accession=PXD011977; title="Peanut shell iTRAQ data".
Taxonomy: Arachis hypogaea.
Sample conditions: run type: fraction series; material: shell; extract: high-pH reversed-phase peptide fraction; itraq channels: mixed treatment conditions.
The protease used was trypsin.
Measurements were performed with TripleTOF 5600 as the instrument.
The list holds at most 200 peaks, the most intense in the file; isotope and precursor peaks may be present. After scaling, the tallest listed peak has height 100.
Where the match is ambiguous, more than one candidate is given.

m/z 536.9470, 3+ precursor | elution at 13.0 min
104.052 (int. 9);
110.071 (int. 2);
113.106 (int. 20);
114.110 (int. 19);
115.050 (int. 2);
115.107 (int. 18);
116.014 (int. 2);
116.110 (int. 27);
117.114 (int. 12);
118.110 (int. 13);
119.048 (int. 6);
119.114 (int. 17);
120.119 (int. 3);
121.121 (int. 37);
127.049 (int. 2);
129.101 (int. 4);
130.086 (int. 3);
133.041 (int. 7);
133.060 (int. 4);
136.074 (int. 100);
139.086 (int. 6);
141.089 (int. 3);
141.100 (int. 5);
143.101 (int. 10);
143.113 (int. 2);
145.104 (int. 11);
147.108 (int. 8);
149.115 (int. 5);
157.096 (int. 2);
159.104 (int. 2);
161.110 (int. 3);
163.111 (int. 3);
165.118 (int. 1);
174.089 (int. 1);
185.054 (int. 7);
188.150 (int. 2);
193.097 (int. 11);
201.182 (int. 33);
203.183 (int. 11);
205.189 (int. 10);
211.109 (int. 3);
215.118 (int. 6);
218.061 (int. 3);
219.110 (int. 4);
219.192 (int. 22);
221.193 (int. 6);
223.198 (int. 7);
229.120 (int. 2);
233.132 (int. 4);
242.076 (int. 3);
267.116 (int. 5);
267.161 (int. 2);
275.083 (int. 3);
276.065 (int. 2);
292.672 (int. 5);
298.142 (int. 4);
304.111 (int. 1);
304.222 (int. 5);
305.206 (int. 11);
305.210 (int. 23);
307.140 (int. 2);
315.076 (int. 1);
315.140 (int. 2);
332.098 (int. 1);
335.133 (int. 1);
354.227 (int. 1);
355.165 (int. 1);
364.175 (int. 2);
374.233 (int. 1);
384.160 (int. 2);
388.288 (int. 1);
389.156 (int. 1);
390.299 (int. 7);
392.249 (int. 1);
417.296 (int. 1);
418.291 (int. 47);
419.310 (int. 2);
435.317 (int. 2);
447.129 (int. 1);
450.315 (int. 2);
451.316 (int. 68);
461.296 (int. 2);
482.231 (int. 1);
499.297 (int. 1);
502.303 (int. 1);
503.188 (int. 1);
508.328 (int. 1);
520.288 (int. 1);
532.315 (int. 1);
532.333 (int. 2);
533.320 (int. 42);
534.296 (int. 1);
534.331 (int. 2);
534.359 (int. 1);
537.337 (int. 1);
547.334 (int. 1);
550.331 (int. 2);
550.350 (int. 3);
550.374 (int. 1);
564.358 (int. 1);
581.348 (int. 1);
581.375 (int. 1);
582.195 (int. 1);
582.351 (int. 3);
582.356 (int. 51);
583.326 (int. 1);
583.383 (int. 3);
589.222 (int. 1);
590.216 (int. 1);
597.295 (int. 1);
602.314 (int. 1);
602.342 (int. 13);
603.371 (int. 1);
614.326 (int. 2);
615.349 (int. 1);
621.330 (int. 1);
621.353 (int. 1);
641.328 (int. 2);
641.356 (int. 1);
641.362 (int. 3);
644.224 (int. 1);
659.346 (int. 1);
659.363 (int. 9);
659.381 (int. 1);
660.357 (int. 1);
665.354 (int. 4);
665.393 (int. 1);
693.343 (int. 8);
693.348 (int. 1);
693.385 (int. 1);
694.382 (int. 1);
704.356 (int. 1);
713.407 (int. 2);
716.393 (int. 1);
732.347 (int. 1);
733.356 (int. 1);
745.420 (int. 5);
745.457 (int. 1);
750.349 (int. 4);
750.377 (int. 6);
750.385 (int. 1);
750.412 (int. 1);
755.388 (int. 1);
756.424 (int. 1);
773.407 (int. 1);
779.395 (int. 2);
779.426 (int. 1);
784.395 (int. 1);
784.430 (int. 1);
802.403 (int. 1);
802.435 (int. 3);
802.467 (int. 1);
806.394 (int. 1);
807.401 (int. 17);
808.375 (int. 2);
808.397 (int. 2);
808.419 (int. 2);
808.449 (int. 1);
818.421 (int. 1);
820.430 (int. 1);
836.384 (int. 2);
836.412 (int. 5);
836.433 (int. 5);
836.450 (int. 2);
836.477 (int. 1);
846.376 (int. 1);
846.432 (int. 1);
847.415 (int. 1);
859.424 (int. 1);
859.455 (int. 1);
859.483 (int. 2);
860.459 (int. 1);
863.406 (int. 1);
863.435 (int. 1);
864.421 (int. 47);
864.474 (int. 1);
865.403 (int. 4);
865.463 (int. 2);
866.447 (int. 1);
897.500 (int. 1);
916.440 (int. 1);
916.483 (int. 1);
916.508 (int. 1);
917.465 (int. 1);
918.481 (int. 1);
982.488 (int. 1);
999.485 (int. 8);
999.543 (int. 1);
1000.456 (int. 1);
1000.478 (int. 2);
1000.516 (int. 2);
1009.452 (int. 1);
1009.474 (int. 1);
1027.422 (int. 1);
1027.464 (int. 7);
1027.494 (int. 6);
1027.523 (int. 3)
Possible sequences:
* [iTRAQ8plex]-LDC[Carbamidomethyl]GGGYMK[iTRAQ8plex] (prob. 99%)
Modifications: an iTRAQ 8-plex tag on the N-terminus, carbamidomethylation on C3 and an iTRAQ 8-plex tag on K9 | Monoisotopic mass: 1607.8261 Da | Mass error: -4.3 ppm | Intensity explained: 60% | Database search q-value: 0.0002 | Measured neutral mass: 1607.819 Da
Peak labels:
M immonium 104.052
reporter 113.106
reporter 114.110
int GG 115.050
reporter 115.107
reporter 116.110
reporter 117.114
reporter 118.110
reporter 119.114
reporter 120.119
reporter 121.121
C(cam) immonium 133.041
Y immonium 136.074
int DC[Carbamidomethyl] 276.065
intact tag 305.210
int C[Carbamidomethyl]GGG 332.098
int GGGY 335.133
a1 390.299
b1 418.291
y1 451.316
b2 533.320
y2 582.356
a3 665.354
b3 693.343
b4-18 732.347
b4-18+i 733.356
y3 745.420
b4 750.377
a5 779.395
y4-18 784.430
y4 802.435
b5 807.401
y5 859.455
y5+i 860.459
b6 864.421
y6 916.483
a7 999.485
b7-18 1009.474
b7 1027.494